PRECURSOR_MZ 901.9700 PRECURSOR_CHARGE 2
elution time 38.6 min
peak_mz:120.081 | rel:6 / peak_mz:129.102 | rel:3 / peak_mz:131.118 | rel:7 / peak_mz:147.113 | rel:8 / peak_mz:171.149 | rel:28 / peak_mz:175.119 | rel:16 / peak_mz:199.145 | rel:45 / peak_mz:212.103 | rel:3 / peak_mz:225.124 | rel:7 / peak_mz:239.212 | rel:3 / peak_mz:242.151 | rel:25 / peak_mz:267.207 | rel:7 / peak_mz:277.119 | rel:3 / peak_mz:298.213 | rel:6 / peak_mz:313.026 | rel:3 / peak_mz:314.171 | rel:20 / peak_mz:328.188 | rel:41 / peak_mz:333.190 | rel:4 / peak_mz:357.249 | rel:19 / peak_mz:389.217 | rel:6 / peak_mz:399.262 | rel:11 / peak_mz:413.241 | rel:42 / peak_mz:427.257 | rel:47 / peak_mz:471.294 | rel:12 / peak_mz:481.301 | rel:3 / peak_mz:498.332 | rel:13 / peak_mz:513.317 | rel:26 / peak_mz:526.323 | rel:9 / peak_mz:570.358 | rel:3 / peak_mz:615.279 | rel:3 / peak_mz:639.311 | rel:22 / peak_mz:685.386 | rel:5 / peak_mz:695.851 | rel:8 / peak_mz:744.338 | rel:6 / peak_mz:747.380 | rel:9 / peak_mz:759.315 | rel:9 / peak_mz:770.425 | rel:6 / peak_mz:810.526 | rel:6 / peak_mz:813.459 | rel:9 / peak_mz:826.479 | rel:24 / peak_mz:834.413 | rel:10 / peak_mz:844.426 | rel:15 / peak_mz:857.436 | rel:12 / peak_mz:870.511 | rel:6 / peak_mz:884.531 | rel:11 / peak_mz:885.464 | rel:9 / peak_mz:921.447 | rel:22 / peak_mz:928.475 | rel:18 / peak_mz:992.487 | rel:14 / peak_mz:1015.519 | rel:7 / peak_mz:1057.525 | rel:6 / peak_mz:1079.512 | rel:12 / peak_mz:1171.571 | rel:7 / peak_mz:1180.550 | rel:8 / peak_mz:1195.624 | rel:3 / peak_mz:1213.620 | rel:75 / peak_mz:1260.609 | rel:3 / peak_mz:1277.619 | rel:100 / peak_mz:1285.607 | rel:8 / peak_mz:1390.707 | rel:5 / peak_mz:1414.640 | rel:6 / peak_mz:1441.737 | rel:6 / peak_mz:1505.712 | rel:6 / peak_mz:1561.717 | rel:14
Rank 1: VVVDLPTSASSSM[Oxidation]PLQR 0.99
Modifications: oxidation on M13 | Calculated mass: 1801.9244 Da | Precursor mass error: +0.6 ppm | Backbone bonds with an ion: 12 of 16 | From protein: Phakinin (BFSP2, Q13515) | Organism: Homo sapiens
Annotation:
- 1277.619: y12
- 1213.620: y12-CH4SO
- 427.257: internal VVDL
- 199.145: b2
- 413.241: b4
- 328.188: internal VDL
- 171.149: a2
- 513.317: y4
- 242.151: internal LQ
- 639.311: y12^2
- 921.447: y8
- 314.171: internal VVD
- 175.119: y1
- 992.487: y9
- 498.332: a5
- 1079.512: y10
- 834.413: y7
- 526.323: b5
- 747.380: y6
- 1180.550: y11
- 695.851: y13^2
- 1015.519: y10-CH4SO
- 1505.712: y14
- 1441.737: y14-CH4SO
- 298.213: b3
- 1390.707: y13
- 1260.609: y12-NH3

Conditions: In terms of species, the sample is from Homo sapiens. Proteins were subjected to digestion with trypsin. Peptides were fragmented with HCD.